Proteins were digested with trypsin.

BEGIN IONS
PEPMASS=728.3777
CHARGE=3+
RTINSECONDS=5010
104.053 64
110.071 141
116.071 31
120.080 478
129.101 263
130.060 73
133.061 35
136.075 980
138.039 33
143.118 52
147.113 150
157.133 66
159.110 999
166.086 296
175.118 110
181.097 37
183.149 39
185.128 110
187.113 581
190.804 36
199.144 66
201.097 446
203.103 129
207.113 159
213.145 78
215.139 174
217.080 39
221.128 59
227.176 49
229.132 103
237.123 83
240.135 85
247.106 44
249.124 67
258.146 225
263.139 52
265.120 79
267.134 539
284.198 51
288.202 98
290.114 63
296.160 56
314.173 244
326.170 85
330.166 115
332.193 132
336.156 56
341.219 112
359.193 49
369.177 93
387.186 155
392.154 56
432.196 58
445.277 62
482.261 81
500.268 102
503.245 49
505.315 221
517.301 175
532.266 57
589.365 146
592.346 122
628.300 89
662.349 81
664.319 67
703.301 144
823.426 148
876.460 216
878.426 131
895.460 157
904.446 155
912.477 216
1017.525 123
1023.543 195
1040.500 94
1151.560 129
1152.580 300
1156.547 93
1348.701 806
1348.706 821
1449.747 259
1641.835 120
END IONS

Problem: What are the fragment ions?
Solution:
y(1) +K 147.113
y(3) +AN 332.193
y(4) +I 445.277
y(5) +F 592.346
y(8) +FFH 1023.543
y(9) +E 1152.580
y(11) +PV 1348.706
y(12) +T 1449.747
b(3) +SVA 258.146
b(4) +E 387.186
b(5) +L 500.268
y(1)-H2O 129.101
b(3)-H2O 240.135
b(4)-H2O 369.177
b(5)-H2O 482.261
a(2) 159.110
a(4) 359.193
int. LA-CO 157.133
int. LA 185.128
int. YT-CO 237.123
int. YT-H2O 247.106
int. YT 265.120
int. AEL-H2O 296.160
int. AEL 314.173
int. PVE 326.170
int. AYT 336.156
imm. H 110.071
imm. F 120.080
imm. Y 136.075

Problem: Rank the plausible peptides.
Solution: SVAELAYTPVEFFHFIANK
Assignment confidence: 99%
Alternatives: n/a

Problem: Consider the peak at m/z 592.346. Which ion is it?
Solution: At m/z 592.346 the ion is y(5), which denotes the last 5 residues (FIANK), charge 1+.

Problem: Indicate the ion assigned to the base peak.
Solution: The ion a(2) accounts for m/z 159.110: the first 2 residues (SV), charge 1+, minus CO.

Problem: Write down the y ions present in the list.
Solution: y1, y3, y4, y5, y8, y9, y11 and y12.

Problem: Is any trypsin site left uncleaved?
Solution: Count: 0.